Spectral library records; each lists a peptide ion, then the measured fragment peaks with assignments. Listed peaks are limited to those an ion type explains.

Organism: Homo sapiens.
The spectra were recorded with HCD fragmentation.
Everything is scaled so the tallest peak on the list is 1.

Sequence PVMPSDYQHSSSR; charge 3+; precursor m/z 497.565
110.073[0.061] <Imm-H>
136.077[0.091] <Imm-Y>
157.098[0.031] <internal-PS-CO>
169.135[0.643] <a2>
175.120[0.052] <y1>
185.093[0.033] <internal-PS>
197.130[0.546] <b2>
201.107[0.034] <internal-MP-CO>
203.123[0.072] <internal-VM-CO>
229.102[0.011] <internal-MP>
231.118[0.025] <internal-VM>
262.151[0.019] <y2>
282.110[0.028] <internal-PSD-H2O>
287.143[0.040] <y5^2+>
292.131[0.025] <internal-YQ>
300.121[0.112] <internal-PSD>
316.135[0.011] <internal-MPS>
328.171[0.076] <b3>
342.167[0.010] <y6-H2O^2+>
342.661[0.019] <y6-NH3^2+>
349.186[0.059] <y3>
388.509[0.047] <y10^3+>
431.162[0.049] <internal-MPSD>
432.703[0.043] <y7^2+>
436.219[0.221] <y4>
463.186[0.037] <internal-PSDY>
490.217[0.048] <y8^2+>
524.728[0.043] <y9-H2O^2+>
533.735[0.152] <y9^2+>
555.266[0.022] <y5-H2O>
573.276[0.373] <y5>
573.752[0.107] <y10-NH3^2+>
582.262[1.000] <y10^2+>
591.243[0.045] <internal-PSDYQ>
627.287[0.039] <b6>
638.777[0.053] <y11-H2O^2+>
647.782[0.323] <y11^2+>
684.312[0.030] <y6-NH3>
701.338[0.142] <y6>
728.304[0.029] <internal-PSDYQH>
864.403[0.134] <y7>
979.434[0.100] <y8>
1048.458[0.020] <y9-H2O>
1049.440[0.022] <y9-NH3>
1066.462[0.216] <y9>
1163.517[0.177] <y10>
Posterior probability: 0.99

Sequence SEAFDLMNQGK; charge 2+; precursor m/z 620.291
101.072[0.084] <Imm-Q>
102.056[0.065] <Imm-E>
120.082[0.332] <Imm-F>
129.103[0.321] <y1-H2O>
130.087[0.185] <y1-NH3>
147.114[0.299] <y1>
189.088[0.591] <a2>
191.119[0.161] <internal-AF-CO>
204.136[0.189] <y2>
217.083[1.000] <b2>
219.115[0.072] <internal-AF>
243.110[0.059] <internal-NQ>
288.120[0.343] <b3>
314.184[0.067] <y3-H2O>
315.168[0.108] <y3-NH3>
332.195[0.078] <y3>
334.141[0.104] <internal-AFD>
429.213[0.076] <y4-NH3>
446.239[0.204] <y4>
577.279[0.213] <y5>
611.288[0.082] <parent-H2O^2+>
690.366[0.195] <y6>
805.391[0.245] <y7>
952.460[0.137] <y8>
1023.497[0.140] <y9>
Posterior probability: 0.99